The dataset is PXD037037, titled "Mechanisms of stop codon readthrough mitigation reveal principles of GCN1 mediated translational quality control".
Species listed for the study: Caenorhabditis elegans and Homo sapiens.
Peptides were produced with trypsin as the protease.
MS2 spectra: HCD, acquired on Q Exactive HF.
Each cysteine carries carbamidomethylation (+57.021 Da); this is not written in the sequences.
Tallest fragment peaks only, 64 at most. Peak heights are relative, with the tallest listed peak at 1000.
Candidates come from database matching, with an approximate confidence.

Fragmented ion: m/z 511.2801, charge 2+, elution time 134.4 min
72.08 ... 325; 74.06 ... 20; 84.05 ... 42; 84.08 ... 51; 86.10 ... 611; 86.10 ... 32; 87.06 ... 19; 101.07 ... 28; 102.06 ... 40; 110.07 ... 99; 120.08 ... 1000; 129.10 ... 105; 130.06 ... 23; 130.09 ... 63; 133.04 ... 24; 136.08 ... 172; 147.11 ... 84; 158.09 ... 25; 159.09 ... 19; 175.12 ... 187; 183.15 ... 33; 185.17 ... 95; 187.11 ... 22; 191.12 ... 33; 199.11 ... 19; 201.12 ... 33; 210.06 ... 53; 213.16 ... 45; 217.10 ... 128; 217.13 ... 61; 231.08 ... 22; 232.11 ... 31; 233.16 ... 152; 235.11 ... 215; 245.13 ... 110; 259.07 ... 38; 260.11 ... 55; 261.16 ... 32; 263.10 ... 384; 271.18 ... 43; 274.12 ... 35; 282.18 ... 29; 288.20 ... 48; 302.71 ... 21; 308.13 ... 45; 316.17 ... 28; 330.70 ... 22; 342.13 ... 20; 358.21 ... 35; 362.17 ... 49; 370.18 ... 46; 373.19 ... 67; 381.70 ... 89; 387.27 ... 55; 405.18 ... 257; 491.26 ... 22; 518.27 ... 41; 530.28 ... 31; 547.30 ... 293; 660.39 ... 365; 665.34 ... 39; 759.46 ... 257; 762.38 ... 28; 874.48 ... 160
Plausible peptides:
- FDVLCVIR (almost certain, 99%)
Modified residues: only the fixed ones
Formula: C46H76N12O12S
Monoisotopic mass: 1020.5426 Da
Error: +2.9 ppm
Intensity explained: 66%
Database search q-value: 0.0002
From protein: DNA replication licensing factor MCM2 (mcm-2, Q9XXI9)
Position in protein: 632-639
Taxon: Caenorhabditis elegans
Peak assignments:
y(1): 175.12
y(2): 288.20
y(3): 387.27
y(4): 547.30
y(5): 660.39
y(5) 2+: 330.70
y(6): 759.46
y(7): 874.48
b(2): 263.10
b(3): 362.17
y(1)-NH3: 158.09
y(2)-NH3: 271.18
y(4)-NH3: 530.28
a(2): 235.11
internal VL-CO: 185.17
internal VL: 213.16
internal CV-CO: 232.11
internal CV: 260.11
internal LC: 274.12
internal VLC: 373.19
imm. V: 72.08
imm. L/I: 86.10
imm. F: 120.08
imm. C(cam): 133.04